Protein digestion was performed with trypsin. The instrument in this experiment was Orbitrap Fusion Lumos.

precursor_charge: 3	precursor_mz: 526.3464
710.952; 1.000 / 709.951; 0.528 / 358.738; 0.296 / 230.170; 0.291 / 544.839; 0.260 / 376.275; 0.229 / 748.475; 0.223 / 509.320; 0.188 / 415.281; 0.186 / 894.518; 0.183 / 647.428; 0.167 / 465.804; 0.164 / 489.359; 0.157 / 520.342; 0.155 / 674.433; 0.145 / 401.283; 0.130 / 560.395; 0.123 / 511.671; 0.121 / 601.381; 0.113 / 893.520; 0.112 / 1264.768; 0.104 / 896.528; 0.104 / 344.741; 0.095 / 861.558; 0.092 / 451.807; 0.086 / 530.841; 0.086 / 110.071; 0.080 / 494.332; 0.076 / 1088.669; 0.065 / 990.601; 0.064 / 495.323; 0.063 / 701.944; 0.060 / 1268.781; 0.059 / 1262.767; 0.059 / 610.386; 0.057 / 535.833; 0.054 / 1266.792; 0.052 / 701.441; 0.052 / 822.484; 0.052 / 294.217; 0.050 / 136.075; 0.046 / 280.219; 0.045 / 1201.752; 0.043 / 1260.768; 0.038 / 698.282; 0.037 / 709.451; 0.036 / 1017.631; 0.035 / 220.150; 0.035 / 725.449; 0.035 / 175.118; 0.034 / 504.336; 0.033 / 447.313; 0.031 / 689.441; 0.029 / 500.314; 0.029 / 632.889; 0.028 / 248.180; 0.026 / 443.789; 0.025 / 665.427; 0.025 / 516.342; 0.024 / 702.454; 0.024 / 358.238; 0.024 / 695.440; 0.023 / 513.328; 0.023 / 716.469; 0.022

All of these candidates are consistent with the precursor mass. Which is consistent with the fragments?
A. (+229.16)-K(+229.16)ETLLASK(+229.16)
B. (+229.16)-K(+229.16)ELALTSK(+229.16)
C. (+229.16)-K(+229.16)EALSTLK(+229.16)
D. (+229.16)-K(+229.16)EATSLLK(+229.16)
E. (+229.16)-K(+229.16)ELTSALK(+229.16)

E, i.e. (+229.16)-K(+229.16)ELTSALK(+229.16).

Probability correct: 99%
Marked peaks: b2++ = 358.738 | tag ion = 230.170 | b6++ = 544.839 | y1 = 376.275 | y5 = 748.475 | b5++ = 509.320 | b3++ = 415.281 | y4 = 647.428 | b4++ = 465.804 | y2 = 489.359 | parent-H2O+++ = 520.342 | y3 = 560.395 | b7++ = 601.381 | y6 = 861.558 | b6 = 1088.669 | y7 = 990.601 | b6-H2O++ = 535.833 | b1++ = 294.217 | b7 = 1201.752 | b5 = 1017.631 | b5-H2O++ = 500.314 | b2 = 716.469